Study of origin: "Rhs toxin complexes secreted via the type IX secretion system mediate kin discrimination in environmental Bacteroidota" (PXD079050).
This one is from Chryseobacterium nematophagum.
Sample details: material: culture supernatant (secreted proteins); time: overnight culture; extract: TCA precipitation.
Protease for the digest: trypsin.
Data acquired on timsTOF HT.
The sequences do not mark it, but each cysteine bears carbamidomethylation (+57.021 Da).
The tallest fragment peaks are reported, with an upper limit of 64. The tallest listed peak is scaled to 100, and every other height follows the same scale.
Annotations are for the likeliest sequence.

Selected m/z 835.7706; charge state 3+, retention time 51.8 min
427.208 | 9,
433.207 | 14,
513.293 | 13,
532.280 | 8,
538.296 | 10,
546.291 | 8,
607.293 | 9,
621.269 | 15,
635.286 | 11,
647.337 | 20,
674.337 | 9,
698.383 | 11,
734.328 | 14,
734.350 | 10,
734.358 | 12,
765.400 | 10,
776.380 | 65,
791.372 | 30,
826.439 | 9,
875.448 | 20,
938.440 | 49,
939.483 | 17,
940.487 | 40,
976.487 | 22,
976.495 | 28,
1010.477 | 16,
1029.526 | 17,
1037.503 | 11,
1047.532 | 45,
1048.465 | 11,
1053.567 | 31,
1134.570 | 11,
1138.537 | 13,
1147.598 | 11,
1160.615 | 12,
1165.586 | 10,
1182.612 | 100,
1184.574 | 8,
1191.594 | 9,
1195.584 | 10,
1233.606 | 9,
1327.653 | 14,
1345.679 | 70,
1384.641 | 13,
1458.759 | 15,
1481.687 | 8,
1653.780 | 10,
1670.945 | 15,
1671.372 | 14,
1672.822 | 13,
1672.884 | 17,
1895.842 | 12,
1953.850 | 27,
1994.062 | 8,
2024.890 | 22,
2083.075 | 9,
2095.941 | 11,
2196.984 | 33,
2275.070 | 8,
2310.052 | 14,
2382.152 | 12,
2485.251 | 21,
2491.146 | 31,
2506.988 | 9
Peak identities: {"b10": 1182.612, "b11": 1345.679, "y7": 776.380, "y10": 1047.532, "b8": 940.487, "b9": 1053.567, "y9": 976.495, "y8": 875.448, "y6": 647.337, "y10-H2O": 1029.526, "b12": 1458.759, "y4": 433.207, "b11-H2O": 1327.653, "y11": 1160.615, "b6": 698.383, "b10-NH3": 1165.586, "b13^2+": 765.400, "b7": 826.439, "y5": 546.291}
First choice: IADRIEQNLEYLATVETIDNGK (near certain, 99%)
PTMs: none
Calculated mass: 2504.2758 Da
Precursor error: +5.6 ppm
Explained intensity: 45%
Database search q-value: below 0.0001
Looks chimeric with: MLENFVFGICNAEK [z=2] - y5 621.269, b5 635.286, y6 734.350, b6 734.358, y7 791.372, b8 938.440, y9 1037.503, y10 1184.574